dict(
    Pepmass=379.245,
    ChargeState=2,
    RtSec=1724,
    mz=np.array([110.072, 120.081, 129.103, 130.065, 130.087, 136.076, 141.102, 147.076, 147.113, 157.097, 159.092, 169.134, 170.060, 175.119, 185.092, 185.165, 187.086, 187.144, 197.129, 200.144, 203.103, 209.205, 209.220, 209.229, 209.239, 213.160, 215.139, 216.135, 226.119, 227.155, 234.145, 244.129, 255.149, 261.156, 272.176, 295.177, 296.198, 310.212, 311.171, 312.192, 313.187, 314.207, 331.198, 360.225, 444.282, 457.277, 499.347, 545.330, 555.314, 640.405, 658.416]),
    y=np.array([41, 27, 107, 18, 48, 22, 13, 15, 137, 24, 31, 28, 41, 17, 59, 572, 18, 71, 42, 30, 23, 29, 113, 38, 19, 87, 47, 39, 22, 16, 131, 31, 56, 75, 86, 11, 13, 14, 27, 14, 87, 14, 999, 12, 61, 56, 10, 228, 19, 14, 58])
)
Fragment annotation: y3+ 331.20; a2+ 185.17; y5+ 545.33; y1+ 147.11; y2+ 234.15; y1-H2O+ 129.10; y3-H2O+ 313.19; b2+ 213.16; internal IT-CO 187.14; y4+ 444.28; internal PS 185.09; y6+ 658.42; y1-NH3+ 130.09; internal IT 215.14; internal IT-H2O 197.13; y2-H2O+ 216.14; internal PS-CO 157.10; y6-H2O+ 640.41; internal TLP 312.19; b3+ 314.21; b3-H2O+ 296.20
Candidates, best first:
1. VITLPSK: 99%
Mods: none
Chemical formula: C35H64N8O10
Calculated mass: 756.4745 Da
Bonds covered: 6 of 6
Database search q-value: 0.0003
Neutral mass: 756.475 Da

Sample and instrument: Derived from Macrostomum lignano. The sample: strain: DV1; material: tail tissue; extract: deglycosylated. The peptides result from digestion with trypsin. The peptide ions were fragmented by HCD; the mass spectrometer was Q Exactive.